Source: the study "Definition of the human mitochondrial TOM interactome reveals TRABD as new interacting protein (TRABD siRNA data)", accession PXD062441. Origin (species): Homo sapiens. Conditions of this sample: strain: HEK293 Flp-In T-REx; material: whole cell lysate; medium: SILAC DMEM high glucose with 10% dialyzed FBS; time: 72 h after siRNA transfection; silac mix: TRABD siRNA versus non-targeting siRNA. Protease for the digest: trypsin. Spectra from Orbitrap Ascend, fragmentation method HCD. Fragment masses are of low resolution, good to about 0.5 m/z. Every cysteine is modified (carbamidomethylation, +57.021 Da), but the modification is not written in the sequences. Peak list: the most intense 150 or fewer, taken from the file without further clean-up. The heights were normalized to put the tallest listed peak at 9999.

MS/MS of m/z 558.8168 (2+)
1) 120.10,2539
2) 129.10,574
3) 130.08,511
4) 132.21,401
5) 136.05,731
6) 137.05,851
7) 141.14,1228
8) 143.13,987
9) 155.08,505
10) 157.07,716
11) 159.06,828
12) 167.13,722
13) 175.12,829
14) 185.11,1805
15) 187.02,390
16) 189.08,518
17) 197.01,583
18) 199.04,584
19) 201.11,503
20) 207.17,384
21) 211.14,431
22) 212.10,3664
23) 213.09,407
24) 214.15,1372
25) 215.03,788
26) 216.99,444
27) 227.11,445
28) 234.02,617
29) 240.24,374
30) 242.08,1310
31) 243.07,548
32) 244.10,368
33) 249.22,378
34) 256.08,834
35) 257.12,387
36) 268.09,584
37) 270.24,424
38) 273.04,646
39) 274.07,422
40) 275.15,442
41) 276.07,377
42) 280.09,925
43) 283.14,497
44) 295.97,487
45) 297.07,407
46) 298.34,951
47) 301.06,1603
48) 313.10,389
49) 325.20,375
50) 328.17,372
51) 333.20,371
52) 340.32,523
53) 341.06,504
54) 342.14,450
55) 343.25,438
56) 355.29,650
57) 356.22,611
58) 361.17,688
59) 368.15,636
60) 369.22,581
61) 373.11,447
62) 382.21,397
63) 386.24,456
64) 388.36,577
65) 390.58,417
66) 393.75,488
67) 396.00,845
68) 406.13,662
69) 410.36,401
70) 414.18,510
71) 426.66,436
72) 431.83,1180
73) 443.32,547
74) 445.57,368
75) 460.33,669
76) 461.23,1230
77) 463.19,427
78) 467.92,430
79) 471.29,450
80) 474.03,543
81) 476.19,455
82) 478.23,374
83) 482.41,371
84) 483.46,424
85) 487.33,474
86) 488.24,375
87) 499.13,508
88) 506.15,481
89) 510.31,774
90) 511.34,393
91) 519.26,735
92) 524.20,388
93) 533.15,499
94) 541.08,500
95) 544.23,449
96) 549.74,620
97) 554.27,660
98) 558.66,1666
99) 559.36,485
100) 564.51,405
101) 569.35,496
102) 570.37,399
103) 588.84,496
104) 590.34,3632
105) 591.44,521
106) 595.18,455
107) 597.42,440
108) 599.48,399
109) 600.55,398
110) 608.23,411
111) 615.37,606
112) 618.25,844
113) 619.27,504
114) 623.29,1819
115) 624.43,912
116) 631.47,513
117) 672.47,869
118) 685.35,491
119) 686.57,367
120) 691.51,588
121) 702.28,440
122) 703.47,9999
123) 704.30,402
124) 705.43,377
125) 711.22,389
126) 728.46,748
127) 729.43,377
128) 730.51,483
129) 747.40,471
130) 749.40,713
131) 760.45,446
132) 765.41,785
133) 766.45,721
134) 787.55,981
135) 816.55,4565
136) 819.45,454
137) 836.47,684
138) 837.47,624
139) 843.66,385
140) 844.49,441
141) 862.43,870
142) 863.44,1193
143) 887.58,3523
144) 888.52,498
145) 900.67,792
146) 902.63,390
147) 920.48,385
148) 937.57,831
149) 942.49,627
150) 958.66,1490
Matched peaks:
- y5, 703.47
- y6, 816.55
- b3-H2O, 212.10
- y4, 590.34
- y7, 887.58
- y1, 185.11
- b4, 301.06
- y8, 958.66
- y3, 461.23
- b2-H2O, 141.14
- y2, 298.34
- b2, 159.06
- imm Y, 136.05
- y4 M+1, 591.44
- y7 M+1, 888.52
- b8, 819.45
- y5 M+1, 704.30
Top candidate: GTAAILEYLR[+10.0083] [99%]
Formula: C44[13C]6H83N9[15N]4O15 | Theoretical neutral mass: 1115.6214 Da | Explained intensity: 32% | Taxon: Homo sapiens | Residues the ladder does not order: G1-T2